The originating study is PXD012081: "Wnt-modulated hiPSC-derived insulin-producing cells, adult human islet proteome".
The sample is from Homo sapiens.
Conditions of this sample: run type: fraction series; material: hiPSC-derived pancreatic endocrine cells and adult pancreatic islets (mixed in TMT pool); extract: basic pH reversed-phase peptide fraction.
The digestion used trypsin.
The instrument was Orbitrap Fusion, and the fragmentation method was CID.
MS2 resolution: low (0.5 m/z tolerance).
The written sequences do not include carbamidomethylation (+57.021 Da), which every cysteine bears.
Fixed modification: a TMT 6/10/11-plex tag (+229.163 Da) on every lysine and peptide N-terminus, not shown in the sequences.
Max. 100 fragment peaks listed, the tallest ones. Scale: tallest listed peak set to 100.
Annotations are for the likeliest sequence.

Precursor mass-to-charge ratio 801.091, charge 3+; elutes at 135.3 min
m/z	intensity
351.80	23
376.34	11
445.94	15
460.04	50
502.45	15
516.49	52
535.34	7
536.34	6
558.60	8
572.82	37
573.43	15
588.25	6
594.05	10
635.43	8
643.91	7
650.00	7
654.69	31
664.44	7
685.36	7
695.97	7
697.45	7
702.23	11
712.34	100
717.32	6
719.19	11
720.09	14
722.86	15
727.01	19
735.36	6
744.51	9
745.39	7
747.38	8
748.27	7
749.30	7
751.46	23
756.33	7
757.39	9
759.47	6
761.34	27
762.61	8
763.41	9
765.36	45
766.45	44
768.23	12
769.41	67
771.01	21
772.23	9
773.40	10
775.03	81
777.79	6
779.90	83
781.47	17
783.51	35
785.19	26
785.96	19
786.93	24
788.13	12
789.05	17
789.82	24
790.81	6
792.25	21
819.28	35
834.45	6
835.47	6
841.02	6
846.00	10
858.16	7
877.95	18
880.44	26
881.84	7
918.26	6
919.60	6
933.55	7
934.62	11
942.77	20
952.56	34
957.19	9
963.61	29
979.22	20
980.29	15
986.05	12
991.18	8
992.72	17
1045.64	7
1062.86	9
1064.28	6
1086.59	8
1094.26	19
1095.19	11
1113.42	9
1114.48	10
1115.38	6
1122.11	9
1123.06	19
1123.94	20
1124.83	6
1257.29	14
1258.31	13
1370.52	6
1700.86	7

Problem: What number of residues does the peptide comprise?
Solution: Length: 16 residues.

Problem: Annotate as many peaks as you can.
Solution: y4 = 535.34 | y5 = 664.44 | y6 = 765.36 | y7 = 880.44 | y11 = 1370.52 | b2++ = 351.80 | b4++ = 460.04 | b5++ = 516.49 | b6++ = 572.82 | b7++ = 654.69 | b8++ = 712.34 | b10++ = 819.28 | b13++ = 991.18 | b15++ = 1114.48 | y6-H2O = 747.38 | b2-NH3 = 685.36 | b9++ or a3 = 761.34

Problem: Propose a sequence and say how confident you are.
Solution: {"KDSEILYDVDTENFVR": "99%"}

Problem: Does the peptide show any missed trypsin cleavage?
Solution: Yes, 1; the enzyme did not cut after K1.

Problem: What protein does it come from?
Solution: Leucine-rich repeats and immunoglobulin-like domains protein 2 (LRIG2, O94898), residues 535 to 550.

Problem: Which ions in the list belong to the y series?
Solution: y4, y5, y6, y7 and y11.

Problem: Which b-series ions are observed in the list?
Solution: b2, b4, b5, b6, b7, b8, b10, b13 and b15.